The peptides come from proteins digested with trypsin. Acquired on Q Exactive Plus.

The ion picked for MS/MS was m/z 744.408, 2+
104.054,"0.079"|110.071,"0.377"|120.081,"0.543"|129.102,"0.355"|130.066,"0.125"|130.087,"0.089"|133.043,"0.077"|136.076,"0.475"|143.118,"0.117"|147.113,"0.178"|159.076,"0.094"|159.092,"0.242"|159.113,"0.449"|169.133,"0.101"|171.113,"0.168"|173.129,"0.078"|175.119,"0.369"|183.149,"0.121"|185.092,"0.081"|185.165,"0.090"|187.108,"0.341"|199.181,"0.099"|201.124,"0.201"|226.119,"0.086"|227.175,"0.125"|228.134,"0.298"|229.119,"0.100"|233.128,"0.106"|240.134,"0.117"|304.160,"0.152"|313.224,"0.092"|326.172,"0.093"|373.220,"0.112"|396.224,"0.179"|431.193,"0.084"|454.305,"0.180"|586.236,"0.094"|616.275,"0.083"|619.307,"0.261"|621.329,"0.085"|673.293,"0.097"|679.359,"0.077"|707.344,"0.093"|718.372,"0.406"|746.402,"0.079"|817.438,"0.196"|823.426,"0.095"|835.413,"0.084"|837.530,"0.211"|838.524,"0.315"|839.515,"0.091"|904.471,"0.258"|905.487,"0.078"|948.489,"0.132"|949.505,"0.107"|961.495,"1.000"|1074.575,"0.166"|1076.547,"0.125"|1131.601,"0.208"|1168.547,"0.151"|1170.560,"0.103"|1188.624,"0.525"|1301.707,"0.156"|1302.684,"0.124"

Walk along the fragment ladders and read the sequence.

The precursor at m/z 744.408 with charge 2+ has a neutral mass of 1486.801 Da.

y ions in order from the C-terminus, measured from water plus a proton (19.018):
y1 175.119: +156.101 = R
y2 304.160: +129.041 = E
y? 619.307: +315.147 = an unread stretch
y? 718.372: +99.065 = V
y? 817.438: +99.066 = V
y? 904.471: +87.033 = S
y? 961.495: +57.024 = G
y? 1074.575: +113.080 = L/I
y? 1131.601: +57.026 = G
y? 1188.624: +57.023 = G
y? 1301.707: +113.083 = L/I
Spacing between the final y ion and MH+: 186.10 = a gap, perhaps S + V

What the steps support is {186.10}LGGLGSVV{315.147}ER; they leave the rest open. I and L are not distinguished.

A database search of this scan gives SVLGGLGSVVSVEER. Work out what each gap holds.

Gap 186.10 -> SV (186.100)
Gap 315.147 -> SVE (315.143)
Total: 1486.799 Da calculated, 1486.801 Da from the precursor.

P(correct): 99%
Annotation: a2 at 159.11; y1 at 175.12; b2 at 187.11; LGG internal at 228.13; y2 at 304.16; b5-H2O at 396.22; y5 at 619.31; y6 at 718.37; y7 at 817.44; y8 at 904.47; y9 at 961.50; y10 at 1074.58; y11 at 1131.60; y12 at 1188.62; y13 at 1301.71